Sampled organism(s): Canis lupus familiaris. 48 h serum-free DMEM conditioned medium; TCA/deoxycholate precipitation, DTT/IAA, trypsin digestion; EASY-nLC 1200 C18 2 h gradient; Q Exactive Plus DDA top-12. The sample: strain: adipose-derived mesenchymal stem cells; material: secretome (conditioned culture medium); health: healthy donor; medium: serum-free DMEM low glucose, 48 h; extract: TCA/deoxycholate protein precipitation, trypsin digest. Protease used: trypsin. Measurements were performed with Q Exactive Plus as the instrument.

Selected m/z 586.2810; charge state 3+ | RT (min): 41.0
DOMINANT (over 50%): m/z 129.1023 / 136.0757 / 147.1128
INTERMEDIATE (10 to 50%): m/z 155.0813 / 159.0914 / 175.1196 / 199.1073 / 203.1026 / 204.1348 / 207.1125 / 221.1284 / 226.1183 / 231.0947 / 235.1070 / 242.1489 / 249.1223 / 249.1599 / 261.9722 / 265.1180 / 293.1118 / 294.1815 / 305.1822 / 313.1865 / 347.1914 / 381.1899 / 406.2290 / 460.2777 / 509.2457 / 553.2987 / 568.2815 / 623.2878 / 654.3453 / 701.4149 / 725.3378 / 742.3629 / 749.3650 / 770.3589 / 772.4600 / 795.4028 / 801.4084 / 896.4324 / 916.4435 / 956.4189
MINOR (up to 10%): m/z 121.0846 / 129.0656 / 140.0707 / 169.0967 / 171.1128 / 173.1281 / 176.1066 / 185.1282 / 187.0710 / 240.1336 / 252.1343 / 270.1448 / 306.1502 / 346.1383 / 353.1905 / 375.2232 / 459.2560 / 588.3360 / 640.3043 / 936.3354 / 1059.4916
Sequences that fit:
* GSVHQNFADFTFTTGK - 99%
Mods: none; Cleavages seen: 12 of 15; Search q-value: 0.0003; From protein: Platelet-activating factor acetylhydrolase (PLA2G7, Q28262); Position in protein: 349-364; Taxon: Canis lupus; Observed mass: 1755.821 Da
Peak annotations:
- y1-H2O+, 129.1023
- y1+, 147.1128
- y2+, 204.1348
- b3-H2O+, 226.1183
- y3+, 305.1822
- a4+, 353.1905
- b4+, 381.1899
- y4+, 406.2290
- b5+, 509.2457
- y5+, 553.2987
- b6+, 623.2878
- y6+, 654.3453
- a7+, 742.3629
- b7+, 770.3589
- y7+, 801.4084
- y8+, 916.4435
- b9+, 956.4189